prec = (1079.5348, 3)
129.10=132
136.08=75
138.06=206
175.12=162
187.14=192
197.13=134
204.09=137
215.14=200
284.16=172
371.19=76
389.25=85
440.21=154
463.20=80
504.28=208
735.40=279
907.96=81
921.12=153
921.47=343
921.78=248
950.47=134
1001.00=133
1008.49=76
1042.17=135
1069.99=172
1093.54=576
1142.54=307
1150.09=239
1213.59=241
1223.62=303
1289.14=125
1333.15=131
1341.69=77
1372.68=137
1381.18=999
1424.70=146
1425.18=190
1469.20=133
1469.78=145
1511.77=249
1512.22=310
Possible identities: {"LTSSSPSMFIGQWVMDKKAGYGVFDDITR": "very strong, 99%"}
Formula: C145H222N36O44S2 | Mass error: +4.4 ppm | Matched intensity: 62% | From protein: Alsin (ALS2, Q96Q42) | Protein positions: 1143-1171 | Taxon: Homo sapiens | Stretches of unproven order: L1-T2, P6-S7, G11-Q12, V14-D16, G20-D25, I27-T28
What each peak is: Y immonium = 136.08, y1 = 175.12, a2 = 187.14, b2-H2O = 197.13, b2 = 215.14, b3-H2O = 284.16, b4-H2O = 371.19, y3 = 389.25, PSMF internal = 463.20, y4 = 504.28, y13++ = 735.40, y16++ = 907.96, y17++ = 1001.00, y19++ = 1093.54, y10 = 1142.54, y20++ = 1150.09, y11 = 1213.59, y21++ = 1223.62, y22++ = 1289.14, y12 = 1341.69, y24++ = 1381.18, y25++ = 1424.70, y13 = 1469.78

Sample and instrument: The biological material was derived from Homo sapiens. Digested with trypsin. Which fragmentation method? HCD.